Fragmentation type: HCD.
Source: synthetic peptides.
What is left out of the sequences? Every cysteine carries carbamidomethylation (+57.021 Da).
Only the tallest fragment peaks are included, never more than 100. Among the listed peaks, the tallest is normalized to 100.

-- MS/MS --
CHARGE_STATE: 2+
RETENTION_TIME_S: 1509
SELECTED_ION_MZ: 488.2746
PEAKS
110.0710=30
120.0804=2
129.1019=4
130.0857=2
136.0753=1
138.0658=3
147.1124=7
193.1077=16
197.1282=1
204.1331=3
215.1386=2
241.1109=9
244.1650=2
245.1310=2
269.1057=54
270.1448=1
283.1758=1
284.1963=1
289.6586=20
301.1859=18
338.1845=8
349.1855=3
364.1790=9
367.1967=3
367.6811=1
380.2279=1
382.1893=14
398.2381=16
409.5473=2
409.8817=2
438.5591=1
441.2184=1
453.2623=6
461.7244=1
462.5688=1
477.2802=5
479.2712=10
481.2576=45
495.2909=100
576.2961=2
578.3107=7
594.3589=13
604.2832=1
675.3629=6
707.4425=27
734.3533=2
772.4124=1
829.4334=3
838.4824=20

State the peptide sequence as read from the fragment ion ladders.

With a charge of 2+, the precursor at m/z 488.2746 amounts to 974.535 Da as a neutral molecule.

Here is the y series, read from the C-terminus and starting from water plus a proton (19.018):
y1 147.1124: +128.0946 = K
y2 204.1331: +57.0207 = G
y3 301.1859: +97.0528 = P
y4 398.2381: +97.0522 = P
y5 495.2909: +97.0528 = P
y6 594.3589: +99.0680 = V
y7 707.4425: +113.0836 = L/I
y8 838.4824: +131.0399 = M
Whole peptide (MH+) minus the last y ion: 137.06 = H

The b-ion series, read from the N-terminus, with a start of 1.007 (one proton):
b2 269.1057: +268.0984 = a gap that may be H + M (this step gives no order)
b3 382.1893: +113.0836 = L/I
b4 481.2576: +99.0683 = V
b5 578.3107: +97.0531 = P
b6 675.3629: +97.0522 = P
b7 772.4124: +97.0495 = P
b8 829.4334: +57.0210 = G
Interval from the last b ion to the full peptide (MH+ less H2O): 128.10 = K

The match is the peptide HMLVPPPGK. Its calculated mass is 974.537 Da. Note that the steps do not separate L from I.

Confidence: near certain, 99%
Matched peaks: y1 +K = 147.1124, y2 +G = 204.1331, y3 +P = 301.1859, y4 +P = 398.2381, y5 +P = 495.2909, y6 +V = 594.3589, y7 +L = 707.4425, y8 +M = 838.4824, b2 +HM = 269.1057, b3 +L = 382.1893, b4 +V = 481.2576, b5 +P = 578.3107, b5++ = 289.6586, b6 +P = 675.3629, b6++ = 338.1845, b7 +P = 772.4124, b8 +G = 829.4334, y1-H2O = 129.1019, y1-NH3 = 130.0857, y3-H2O = 283.1758, y4-H2O = 380.2279, b3-H2O = 364.1790, a2 = 241.1109, a4 = 453.2623, precursor-H2O++ = 479.2712, internal VP = 197.1282, internal ML = 245.1310, internal PPPG = 349.1855, H immonium = 110.0710